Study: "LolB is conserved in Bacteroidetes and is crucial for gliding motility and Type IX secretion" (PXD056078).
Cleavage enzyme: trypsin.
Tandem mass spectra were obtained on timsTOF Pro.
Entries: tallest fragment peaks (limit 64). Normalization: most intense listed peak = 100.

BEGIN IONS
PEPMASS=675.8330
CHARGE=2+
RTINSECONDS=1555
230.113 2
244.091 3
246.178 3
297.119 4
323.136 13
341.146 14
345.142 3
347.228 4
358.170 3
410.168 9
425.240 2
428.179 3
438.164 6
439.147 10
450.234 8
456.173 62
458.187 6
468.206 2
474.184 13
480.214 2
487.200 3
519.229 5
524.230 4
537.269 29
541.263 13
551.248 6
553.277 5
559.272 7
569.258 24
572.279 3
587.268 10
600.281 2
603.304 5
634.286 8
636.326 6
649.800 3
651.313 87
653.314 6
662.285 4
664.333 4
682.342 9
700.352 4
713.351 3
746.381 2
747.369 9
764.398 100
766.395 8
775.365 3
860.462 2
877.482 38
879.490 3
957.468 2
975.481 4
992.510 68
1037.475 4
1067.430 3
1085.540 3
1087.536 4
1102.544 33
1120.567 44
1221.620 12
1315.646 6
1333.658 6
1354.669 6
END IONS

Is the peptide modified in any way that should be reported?
No modification to report.

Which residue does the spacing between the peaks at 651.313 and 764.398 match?
Measured gap 113.085 versus residue mass 113.084: a match to leucine or isoleucine (L/I).

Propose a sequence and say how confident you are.
  ETQDLLNSCTVK (99%)

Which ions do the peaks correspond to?
230.11 is int(TQ); 244.09 is int(QD); 246.18 is y2; 341.15 is b3-H2O; 345.14 is int(TQD); 347.23 is y3; 450.23 is y4; 456.17 is b4-H2O; 474.18 is b4; 537.27 is y5; 559.27 is a5; 569.26 is b5-H2O; 587.27 is b5; 634.29 is y6-NH3; 651.31 is y6; 682.34 is b6-H2O; 700.35 is b6; 746.38 is y7-H2O; 747.37 is y7-NH3; 764.40 is y7; 860.46 is y8-NH3; 877.48 is y8; 975.48 is y9-NH3; 992.51 is y9; 1120.57 is y10; 1221.62 is y11

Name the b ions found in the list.
b4, b5 and b6.

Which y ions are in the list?
y2, y3, y4, y5, y6, y7, y8, y9, y10 and y11.

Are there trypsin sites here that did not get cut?
No missed sites.

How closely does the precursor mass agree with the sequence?
Against the calculated m/z of 675.8321, the error is +1.3 ppm.